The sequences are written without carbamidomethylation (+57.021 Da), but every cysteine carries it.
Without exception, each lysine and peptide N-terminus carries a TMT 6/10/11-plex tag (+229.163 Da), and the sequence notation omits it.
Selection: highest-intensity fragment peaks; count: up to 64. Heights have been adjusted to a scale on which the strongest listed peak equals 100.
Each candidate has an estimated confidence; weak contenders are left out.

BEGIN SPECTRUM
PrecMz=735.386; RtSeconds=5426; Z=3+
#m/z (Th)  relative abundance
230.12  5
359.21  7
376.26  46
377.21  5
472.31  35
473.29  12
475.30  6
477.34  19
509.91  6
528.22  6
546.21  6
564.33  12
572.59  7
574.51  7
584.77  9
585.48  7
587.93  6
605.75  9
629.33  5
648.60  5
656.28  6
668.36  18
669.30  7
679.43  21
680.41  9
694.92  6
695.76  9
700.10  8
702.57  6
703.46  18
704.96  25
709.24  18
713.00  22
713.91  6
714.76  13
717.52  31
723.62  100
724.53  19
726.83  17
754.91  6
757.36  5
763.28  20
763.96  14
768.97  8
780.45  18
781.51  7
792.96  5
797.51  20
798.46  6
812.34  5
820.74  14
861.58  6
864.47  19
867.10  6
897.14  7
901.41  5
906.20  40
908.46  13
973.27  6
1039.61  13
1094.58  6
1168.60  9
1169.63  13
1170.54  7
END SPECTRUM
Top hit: EIPVEGGQEQQTDSTK
How sure: confident, 99%
Close rivals: none in contention
Elemental formula: C87[13C]8H156N22[15N]2O35; Matched intensity: 46%; Bond coverage: 12 of 15; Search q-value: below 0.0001; Taxon: Homo sapiens; Neutral mass: 2203.136 Da; Residues the ladder does not order: P3-V4, G6-Q8
What each peak is: 359.21 b1, 376.26 y1, 377.21 y1 13C, 472.31 b2, 473.29 b2 13C, 477.34 y2, 564.33 y3, 584.77 b9^2, 668.36 b4, 669.30 b4 13C, 679.43 y4, 680.41 y4 13C, 713.00 b11^2, 768.97 y12^2, 780.45 y5, 781.51 y5 13C, 797.51 b5, 798.46 b5 13C, 820.74 b13^2, 864.47 b14^2, 867.10 y14^2, 906.20 b15-18^2, 908.46 y6, 1039.61 b8, 1168.60 b9

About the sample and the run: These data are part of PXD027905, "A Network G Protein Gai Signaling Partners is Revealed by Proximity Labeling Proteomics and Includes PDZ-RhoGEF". The material is from Homo sapiens. The proteins were cleaved with trypsin. Measured on Orbitrap Fusion (CID). MS2 resolution: low (0.5 m/z tolerance).